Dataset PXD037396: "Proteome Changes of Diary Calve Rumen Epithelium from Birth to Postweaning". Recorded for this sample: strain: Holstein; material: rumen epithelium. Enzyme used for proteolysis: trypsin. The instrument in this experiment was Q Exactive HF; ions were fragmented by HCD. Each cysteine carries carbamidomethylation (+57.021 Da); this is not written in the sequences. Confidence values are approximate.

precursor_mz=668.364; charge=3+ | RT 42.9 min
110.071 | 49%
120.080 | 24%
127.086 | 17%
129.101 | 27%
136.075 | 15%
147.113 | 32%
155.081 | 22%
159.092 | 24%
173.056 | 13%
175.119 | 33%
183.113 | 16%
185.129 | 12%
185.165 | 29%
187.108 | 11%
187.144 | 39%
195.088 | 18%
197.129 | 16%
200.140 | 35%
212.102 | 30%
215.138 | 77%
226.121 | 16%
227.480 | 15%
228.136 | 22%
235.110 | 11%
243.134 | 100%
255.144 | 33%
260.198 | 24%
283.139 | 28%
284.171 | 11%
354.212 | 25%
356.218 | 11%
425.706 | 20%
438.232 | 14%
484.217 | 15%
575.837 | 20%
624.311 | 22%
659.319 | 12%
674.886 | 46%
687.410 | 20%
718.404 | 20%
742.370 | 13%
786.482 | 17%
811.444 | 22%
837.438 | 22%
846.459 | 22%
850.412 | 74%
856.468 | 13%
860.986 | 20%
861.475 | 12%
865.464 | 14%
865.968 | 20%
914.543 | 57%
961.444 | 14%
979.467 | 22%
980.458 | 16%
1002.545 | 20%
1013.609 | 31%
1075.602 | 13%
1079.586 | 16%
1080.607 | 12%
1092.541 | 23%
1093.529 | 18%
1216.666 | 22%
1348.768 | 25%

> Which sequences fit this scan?
GPGAVWSPTHVQVTVLQAR
Confidence in the match: 99%

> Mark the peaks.
immonium H (110.071); a2 (127.086); b2 (155.081); immonium W (159.092); y1 (175.119); b3 (212.102); int GAV (228.136); a4 (255.144); b4 (283.139); y10++ (575.837); y12++ (674.886); y6 (687.410); y13++ (718.404); y7 (786.482); y14++ (811.444); y15++ (860.986); y8 (914.543); y9 (1013.609); y12 (1348.768)
Probable second peptide in the scan: LEIEPEWAYGK, charge 2, m/z 667.83; its peaks: y1 (147.113); b2 (243.134); b3 (356.218); y4 (438.232); y5 (624.311); y7 (850.412); y9 (1092.541)